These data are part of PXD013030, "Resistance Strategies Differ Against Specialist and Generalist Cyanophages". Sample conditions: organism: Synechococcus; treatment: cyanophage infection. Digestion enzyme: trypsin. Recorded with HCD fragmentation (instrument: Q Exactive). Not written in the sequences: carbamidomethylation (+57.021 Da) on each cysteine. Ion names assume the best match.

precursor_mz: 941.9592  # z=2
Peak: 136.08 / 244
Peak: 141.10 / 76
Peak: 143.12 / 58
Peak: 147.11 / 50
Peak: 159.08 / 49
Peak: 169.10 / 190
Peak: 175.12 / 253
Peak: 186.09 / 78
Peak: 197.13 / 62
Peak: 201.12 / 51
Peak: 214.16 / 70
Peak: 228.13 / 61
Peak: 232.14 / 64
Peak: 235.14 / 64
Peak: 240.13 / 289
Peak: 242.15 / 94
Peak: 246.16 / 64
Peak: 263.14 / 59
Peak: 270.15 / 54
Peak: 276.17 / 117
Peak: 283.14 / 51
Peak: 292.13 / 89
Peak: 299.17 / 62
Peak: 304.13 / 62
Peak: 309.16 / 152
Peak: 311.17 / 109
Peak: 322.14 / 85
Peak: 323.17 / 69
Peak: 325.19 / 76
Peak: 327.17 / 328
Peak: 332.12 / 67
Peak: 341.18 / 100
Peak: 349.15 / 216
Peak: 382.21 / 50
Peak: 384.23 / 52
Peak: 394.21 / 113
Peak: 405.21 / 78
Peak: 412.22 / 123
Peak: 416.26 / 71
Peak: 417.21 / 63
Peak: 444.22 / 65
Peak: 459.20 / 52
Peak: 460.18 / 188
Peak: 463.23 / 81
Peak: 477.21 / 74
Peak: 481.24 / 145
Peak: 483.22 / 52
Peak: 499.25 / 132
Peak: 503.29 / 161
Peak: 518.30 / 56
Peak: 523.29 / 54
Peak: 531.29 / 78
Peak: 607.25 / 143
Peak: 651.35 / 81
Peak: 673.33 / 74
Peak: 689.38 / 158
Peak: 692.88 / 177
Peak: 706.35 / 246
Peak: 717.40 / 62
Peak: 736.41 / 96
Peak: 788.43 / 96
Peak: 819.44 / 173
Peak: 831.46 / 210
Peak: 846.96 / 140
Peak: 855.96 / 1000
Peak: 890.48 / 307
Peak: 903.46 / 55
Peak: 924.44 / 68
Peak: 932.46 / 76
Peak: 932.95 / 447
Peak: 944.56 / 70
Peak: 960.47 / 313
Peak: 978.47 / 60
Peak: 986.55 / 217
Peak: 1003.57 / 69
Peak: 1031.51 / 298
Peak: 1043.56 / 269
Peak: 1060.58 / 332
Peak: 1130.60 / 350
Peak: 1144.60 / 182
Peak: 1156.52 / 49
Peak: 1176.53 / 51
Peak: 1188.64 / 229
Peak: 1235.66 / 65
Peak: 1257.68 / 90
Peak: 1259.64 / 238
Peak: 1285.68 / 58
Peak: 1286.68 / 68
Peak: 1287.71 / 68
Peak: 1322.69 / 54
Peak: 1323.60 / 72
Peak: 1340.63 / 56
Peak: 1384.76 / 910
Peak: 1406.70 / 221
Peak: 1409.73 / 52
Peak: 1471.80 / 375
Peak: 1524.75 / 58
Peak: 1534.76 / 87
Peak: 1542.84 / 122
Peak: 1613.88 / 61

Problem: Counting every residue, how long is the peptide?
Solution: It contains 17 residues.

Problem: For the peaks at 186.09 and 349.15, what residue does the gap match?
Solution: The distance between the peaks is 163.06, which fits the residue mass of tyrosine (Y), 163.06.

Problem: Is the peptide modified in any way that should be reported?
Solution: Modifications to report: none.

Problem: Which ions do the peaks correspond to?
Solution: {"imm. Y": 136.08, "y(1)": 175.12, "b(2)": 186.09, "internal GLA": 242.15, "y(2)": 246.16, "b(3)-NH3": 332.12, "b(3)": 349.15, "y(4)": 416.26, "b(4)-H2O": 459.20, "b(4)-NH3": 460.18, "b(4)": 477.21, "y(5)": 503.29, "b(5)-NH3": 607.25, "y(6)": 689.38, "prec-H2O++": 932.95, "y(9)": 986.55, "y(10)": 1043.56, "y(11)": 1130.60, "b(11)-H2O": 1176.53, "y(12)": 1259.64, "y(13)": 1406.70, "y(14)": 1534.76}

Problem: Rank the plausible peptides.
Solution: QGYQFESGPSLWSGLAR, 0.99

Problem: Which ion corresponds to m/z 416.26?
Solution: The peak at m/z 416.26 belongs to y(4), i.e. the last 4 residues (GLAR), charge 1+.

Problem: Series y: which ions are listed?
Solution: y1, y2, y4, y5, y6, y9, y10, y11, y12, y13 and y14.

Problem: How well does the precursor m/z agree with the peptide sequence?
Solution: That is an error of +1.5 ppm, since the calculated m/z is 941.9578.

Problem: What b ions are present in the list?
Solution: b2, b3 and b4.